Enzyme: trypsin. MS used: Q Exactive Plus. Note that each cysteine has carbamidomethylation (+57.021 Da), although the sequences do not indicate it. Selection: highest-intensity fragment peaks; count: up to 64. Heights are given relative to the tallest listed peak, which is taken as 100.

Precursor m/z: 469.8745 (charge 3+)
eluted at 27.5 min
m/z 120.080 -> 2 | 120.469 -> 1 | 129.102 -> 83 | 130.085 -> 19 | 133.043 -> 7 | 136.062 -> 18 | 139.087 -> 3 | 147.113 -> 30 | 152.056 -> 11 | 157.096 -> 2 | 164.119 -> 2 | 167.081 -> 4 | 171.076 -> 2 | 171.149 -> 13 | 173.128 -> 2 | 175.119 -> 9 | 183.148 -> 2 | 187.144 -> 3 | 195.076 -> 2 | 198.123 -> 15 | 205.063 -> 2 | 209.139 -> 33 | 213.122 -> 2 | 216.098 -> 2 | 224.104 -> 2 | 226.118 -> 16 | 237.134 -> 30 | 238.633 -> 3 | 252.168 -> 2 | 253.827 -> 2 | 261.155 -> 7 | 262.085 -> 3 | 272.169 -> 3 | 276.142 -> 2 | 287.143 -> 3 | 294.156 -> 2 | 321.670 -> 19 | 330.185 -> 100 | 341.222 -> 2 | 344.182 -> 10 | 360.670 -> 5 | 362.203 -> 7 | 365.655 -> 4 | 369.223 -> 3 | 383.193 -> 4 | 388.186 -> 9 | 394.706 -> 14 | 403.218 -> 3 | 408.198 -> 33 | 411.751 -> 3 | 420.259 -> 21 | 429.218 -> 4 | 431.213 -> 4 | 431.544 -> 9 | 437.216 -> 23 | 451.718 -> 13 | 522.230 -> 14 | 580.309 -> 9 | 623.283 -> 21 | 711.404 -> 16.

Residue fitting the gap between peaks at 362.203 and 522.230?
The spacing of 160.027 matches cysteine (C) with carbamidomethylation, whose residue mass is 160.031.

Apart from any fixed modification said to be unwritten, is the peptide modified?
Yes. To be listed: phosphorylation on S6.

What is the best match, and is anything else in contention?
HVGNIS[Phospho]PTCTNK (firm, 99%)

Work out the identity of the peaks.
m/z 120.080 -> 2 unknown | 120.469 -> 1 unknown | 129.102 -> 83 y1-H2O | 130.085 -> 19 y1-NH3 | 133.043 -> 7 immonium C(cam) | 136.062 -> 18 unknown | 139.087 -> 3 unknown | 147.113 -> 30 y1 | 152.056 -> 11 unknown | 157.096 -> 2 unknown | 164.119 -> 2 unknown | 167.081 -> 4 unknown | 171.076 -> 2 unknown | 171.149 -> 13 unknown | 173.128 -> 2 unknown | 175.119 -> 9 unknown | 183.148 -> 2 unknown | 187.144 -> 3 unknown | 195.076 -> 2 unknown | 198.123 -> 15 unknown | 205.063 -> 2 unknown | 209.139 -> 33 a2 | 213.122 -> 2 unknown | 216.098 -> 2 unknown | 224.104 -> 2 unknown | 226.118 -> 16 unknown | 237.134 -> 30 b2 | 238.633 -> 3 unknown | 252.168 -> 2 unknown | 253.827 -> 2 unknown | 261.155 -> 7 y2 | 262.085 -> 3 unknown | 272.169 -> 3 unknown | 276.142 -> 2 b3-H2O | 287.143 -> 3 unknown | 294.156 -> 2 b3 | 321.670 -> 19 unknown | 330.185 -> 100 unknown | 341.222 -> 2 unknown | 344.182 -> 10 b7-H3PO4(2+) | 360.670 -> 5 y6(2+) | 362.203 -> 7 y3 | 365.655 -> 4 unknown | 369.223 -> 3 unknown | 383.193 -> 4 unknown | 388.186 -> 9 unknown | 394.706 -> 14 b8-H3PO4(2+) | 403.218 -> 3 unknown | 408.198 -> 33 b4 | 411.751 -> 3 unknown | 420.259 -> 21 unknown | 429.218 -> 4 unknown | 431.213 -> 4 unknown | 431.544 -> 9 unknown | 437.216 -> 23 precursor-H3PO4(3+) | 451.718 -> 13 y8-H3PO4(2+) | 522.230 -> 14 y4 | 580.309 -> 9 unknown | 623.283 -> 21 y5 | 711.404 -> 16 unknown.

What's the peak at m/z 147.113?
m/z 147.113 is identified as y1, representing the last residue (K), charge 1+.

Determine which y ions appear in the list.
y1, y2, y3, y4, y5 and y6.

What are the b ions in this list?
b2, b3 and b4.

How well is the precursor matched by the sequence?
Calculated m/z: 469.8744; error: +0.2 ppm.